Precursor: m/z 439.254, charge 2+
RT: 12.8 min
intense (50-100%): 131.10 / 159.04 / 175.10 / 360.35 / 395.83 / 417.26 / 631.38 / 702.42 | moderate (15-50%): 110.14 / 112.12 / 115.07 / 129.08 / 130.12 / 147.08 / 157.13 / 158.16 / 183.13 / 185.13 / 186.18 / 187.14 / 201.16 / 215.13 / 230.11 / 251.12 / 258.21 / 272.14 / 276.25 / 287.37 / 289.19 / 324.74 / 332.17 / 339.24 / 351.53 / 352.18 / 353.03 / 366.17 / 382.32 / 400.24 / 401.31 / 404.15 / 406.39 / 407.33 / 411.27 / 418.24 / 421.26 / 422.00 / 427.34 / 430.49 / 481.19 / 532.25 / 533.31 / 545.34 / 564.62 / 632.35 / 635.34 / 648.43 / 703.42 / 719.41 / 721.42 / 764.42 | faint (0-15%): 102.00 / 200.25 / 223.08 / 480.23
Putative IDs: {"SAAGFIRR": "high"}
Formula: C38H64N14O10 | Calculated monoisotopic mass: 876.4930 Da | Cleavages seen: 4 of 7 | Source protein: Ribosome-binding factor A (rbfA, B8I6E8) | Protein positions: 69-76 | Order not shown by the fragments: G4-R7
Fragment assignments: 131.10: a2 | 157.13: y1-H2O | 159.04: b2 | 175.10: y1 | 230.11: b3 | 324.74: y5^2+ | 360.35: y6^2+ | 395.83: y7^2+ | 430.49: prec-H2O^2+ | 648.43: y5 | 719.41: y6

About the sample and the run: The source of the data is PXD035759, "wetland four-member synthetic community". The sample: organism: Ruminiclostridium cellulolyticum + Desulfovibrio vulgaris + Methanospirillum hungatei + Methanosaeta concilii; strain: H10 + Hildenborough + JF-1 + GP6; material: cells (quad-culture cell pellet); medium: modified VM medium with 10 g/L cellulose. The digest was prepared with trypsin. Recorded with HCD fragmentation (instrument: LTQ Orbitrap Elite). Fragment tolerance: 0.5 m/z.